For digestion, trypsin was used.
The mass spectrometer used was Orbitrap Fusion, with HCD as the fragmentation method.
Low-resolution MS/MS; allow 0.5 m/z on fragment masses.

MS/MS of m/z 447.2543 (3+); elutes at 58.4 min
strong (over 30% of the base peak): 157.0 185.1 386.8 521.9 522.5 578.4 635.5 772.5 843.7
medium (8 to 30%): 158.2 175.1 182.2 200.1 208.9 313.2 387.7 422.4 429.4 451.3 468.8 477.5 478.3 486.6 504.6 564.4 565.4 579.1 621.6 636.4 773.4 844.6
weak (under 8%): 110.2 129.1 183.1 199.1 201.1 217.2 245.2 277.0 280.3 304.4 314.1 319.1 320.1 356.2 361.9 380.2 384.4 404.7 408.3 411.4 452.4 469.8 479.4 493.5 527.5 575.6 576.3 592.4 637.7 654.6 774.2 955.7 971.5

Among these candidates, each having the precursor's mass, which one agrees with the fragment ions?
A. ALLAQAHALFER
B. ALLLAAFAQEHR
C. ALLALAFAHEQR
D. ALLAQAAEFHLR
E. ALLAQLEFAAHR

The peptide is ALLAQAHALFER (A).

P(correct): 99%
Peaks accounted for: {"175.1": "y1", "304.4": "y2", "451.3": "y3", "564.4": "y4", "635.5": "y5", "772.5": "y6", "386.8": "y6^2+", "843.7": "y7", "422.4": "y7^2+", "971.5": "y8", "486.6": "y8^2+", "521.9": "y9^2+", "578.4": "y10^2+", "185.1": "b2", "477.5": "y8-18^2+", "280.3": "b3-18", "110.2": "imm(H)", "452.4": "y3 isotope", "565.4": "y4 isotope", "636.4": "y5 isotope", "773.4": "y6 isotope", "844.6": "y7 isotope"}